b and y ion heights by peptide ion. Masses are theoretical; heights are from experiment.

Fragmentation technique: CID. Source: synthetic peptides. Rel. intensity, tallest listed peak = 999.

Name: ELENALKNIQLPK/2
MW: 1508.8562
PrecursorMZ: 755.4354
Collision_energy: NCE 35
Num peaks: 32
243.134 20 b2
244.166 609 y2
356.721 60 y6²⁺
357.250 280 y3
372.177 50 b3
420.769 20 y7²⁺
477.311 30 y8²⁺
485.308 180 y4
486.219 70 b4
512.829 50 y9²⁺
513.285 70 b9²⁺
557.257 170 b5
569.851 999 y10²⁺
577.314 60 b10²⁺
598.392 220 y5
633.856 50 b11²⁺
634.372 529 y11²⁺
670.341 150 b6
682.383 100 b12²⁺
690.914 470 y12²⁺
712.435 659 y6
798.436 60 b7
840.530 579 y7
912.479 90 b8
953.614 450 y8
1024.651 260 y9
1025.563 400 b9
1138.694 170 y10
1153.621 230 b10
1266.705 979 b11
1267.737 669 y11
1363.758 40 b12

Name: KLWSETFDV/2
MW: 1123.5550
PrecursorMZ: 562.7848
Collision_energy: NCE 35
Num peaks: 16
233.113 410 y2
242.186 110 b2
373.198 10 b6²⁺
380.182 170 y3
428.266 599 b3
446.732 30 b7²⁺
481.229 340 y4
504.245 959 b8²⁺
515.298 140 b4
610.272 90 y5
644.340 420 b5
697.304 420 y6
745.388 320 b6
883.383 150 y7
892.456 809 b7
1007.483 999 b8

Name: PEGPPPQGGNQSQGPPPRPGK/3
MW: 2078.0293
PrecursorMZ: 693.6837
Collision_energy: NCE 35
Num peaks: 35
227.103 40 b2
284.124 50 b3
301.187 40 y3
374.727 40 y7²⁺
381.177 30 b4
403.238 30 y8²⁺
457.288 20 y4
467.267 30 y9²⁺
478.230 30 b5
510.783 40 y10²⁺
554.341 30 y5
574.812 40 y11²⁺
575.282 20 b6
631.834 50 y12²⁺
651.394 160 y6
660.344 140 y13²⁺
703.341 90 b7
748.446 90 y7
752.884 20 y15²⁺
760.362 70 b8
801.411 140 y16²⁺
805.468 110 y8
817.384 40 b9
849.937 160 y17²⁺
889.932 150 b18²⁺
898.464 330 y18²⁺
926.974 999 y19²⁺
931.427 50 b10
933.526 30 y9
966.969 40 b20²⁺
991.496 240 y20²⁺
1020.559 20 y10
1059.485 30 b11
1274.576 10 b13
1331.597 10 b14

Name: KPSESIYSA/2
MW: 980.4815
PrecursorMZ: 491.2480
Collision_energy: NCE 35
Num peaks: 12
177.087 200 y2
226.155 30 b2
340.150 130 y3
403.208 40 b7²⁺
442.230 60 b4
446.724 999 b8²⁺
529.262 20 b5
540.266 20 y5
642.346 220 b6
756.341 20 y7
805.409 579 b7
892.441 80 b8

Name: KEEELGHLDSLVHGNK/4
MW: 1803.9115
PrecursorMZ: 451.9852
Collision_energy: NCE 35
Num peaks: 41
147.113 20 y1
185.440 20 y5³⁺
228.122 150 y4²⁺
261.156 20 y2
277.656 60 y5²⁺
312.831 10 b8³⁺
315.161 10 b5²⁺
318.177 130 y3
328.182 10 y9³⁺
334.198 20 y6²⁺
351.173 20 b9³⁺
373.868 170 y10³⁺
377.714 160 y7²⁺
380.184 40 b10³⁺
387.187 20 b3
392.876 30 y11³⁺
412.201 90 b7²⁺
417.879 30 b11³⁺
430.570 310 y12³⁺
435.227 170 y8²⁺
455.236 50 y4
468.743 30 b8²⁺
473.584 20 y13³⁺
491.769 260 y9²⁺
496.588 90 b13³⁺
515.595 50 b14³⁺
516.230 100 b4
526.256 120 b9²⁺
554.305 999 y5
560.299 360 y10²⁺
569.772 120 b10²⁺
588.810 70 y11²⁺
626.314 160 b11²⁺
629.314 40 b5
645.352 40 y12²⁺
667.389 50 y6
675.849 70 b12²⁺
686.336 40 b6
709.873 40 y13²⁺
754.421 20 y7
774.394 20 y14²⁺

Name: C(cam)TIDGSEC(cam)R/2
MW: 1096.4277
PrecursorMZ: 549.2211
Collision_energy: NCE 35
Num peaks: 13
175.119 50 y1
335.150 340 y2
362.140 50 y6²⁺
418.682 250 y7²⁺
464.192 330 y3
469.206 50 y8²⁺
490.197 250 b4
608.246 999 y5
634.250 30 b6
723.273 370 y6
763.293 60 b7
836.357 170 y7
923.323 50 b8